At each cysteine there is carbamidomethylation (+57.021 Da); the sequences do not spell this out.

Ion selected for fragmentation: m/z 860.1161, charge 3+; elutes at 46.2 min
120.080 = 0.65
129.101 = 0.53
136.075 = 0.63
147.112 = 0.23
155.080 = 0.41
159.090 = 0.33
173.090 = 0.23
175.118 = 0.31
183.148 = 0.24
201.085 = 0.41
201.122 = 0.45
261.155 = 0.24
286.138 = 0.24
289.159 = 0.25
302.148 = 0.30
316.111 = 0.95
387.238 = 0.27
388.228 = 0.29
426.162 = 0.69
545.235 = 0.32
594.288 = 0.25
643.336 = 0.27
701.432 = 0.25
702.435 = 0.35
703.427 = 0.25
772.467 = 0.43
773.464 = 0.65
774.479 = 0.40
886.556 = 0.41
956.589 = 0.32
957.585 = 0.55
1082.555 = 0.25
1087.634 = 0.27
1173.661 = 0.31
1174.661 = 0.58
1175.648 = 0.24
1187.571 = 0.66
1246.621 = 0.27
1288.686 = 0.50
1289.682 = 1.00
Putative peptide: LPGFPIVLHGSSSVPEEEVETINK (prob. 0.60)
Matched peaks:
ion	m/z
y10	1187.571
F immonium	120.080
y1-H2O	129.101
y10²⁺	594.288
y20²⁺	1082.555
a2	183.148
y2	261.155
y1	147.112

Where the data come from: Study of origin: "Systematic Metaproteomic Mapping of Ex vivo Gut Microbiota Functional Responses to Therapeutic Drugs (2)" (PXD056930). Conditions of this sample: organism: human gut metagenome; material: feces (ex vivo cultured gut microbiota). Proteolysis: trypsin. The instrument was Orbitrap Exploris 480, and the fragmentation method was HCD.